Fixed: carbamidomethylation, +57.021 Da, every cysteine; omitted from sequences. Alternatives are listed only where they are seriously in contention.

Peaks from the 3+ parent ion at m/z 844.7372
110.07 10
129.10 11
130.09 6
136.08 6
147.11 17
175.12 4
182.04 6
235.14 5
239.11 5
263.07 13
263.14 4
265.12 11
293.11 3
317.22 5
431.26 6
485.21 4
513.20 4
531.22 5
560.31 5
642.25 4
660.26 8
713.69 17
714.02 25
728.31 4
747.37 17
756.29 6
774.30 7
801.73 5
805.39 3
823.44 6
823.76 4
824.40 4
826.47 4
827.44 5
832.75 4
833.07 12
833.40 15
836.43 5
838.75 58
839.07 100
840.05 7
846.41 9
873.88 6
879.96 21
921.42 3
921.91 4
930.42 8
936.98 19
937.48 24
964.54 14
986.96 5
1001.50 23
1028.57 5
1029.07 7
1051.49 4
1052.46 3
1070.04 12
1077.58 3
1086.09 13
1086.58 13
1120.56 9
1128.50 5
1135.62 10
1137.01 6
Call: EYTHENPQANRDYQLIENGIK
Reliability: 90%
Modified residues: none
Matched intensity: 73%
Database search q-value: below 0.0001
Order not shown by the fragments: P7-D12, Y13-Q14
Fragment ions: y1 147.11; y3 317.22; y4 431.26; y5 560.31; y9 1077.58; y15++ 879.96; y16++ 936.98; y17++ 1001.50; y18++ 1070.04; y18+++ 713.69; y19++ 1120.56; y19+++ 747.37; y20+++ 801.73; b2 293.11; b4 531.22; b5 660.26; b6 774.30; b12++ 728.31; b14++ 873.88; b15++ 930.42; b16++ 986.96; b17++ 1051.49; b19++ 1137.01; y1-H2O 129.10; y1-NH3 130.09; b5-H2O 642.25; b6-H2O 756.29; b15-H2O++ 921.42; b15-NH3++ 921.91; b19-NH3++ 1128.50; a2 265.12; prec-H2O+++ 838.75; prec-NH3+++ 839.07; internal TH 239.11; immonium H 110.07; immonium Y 136.08; y18+++ 13C 714.02; y16++ 13C 937.48

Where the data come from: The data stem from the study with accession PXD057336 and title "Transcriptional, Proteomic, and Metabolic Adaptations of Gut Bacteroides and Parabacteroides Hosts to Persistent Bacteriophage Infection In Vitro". Proteins were subjected to digestion with trypsin. Mass spectrometer: Orbitrap Exploris 480. Fragmentation method: HCD.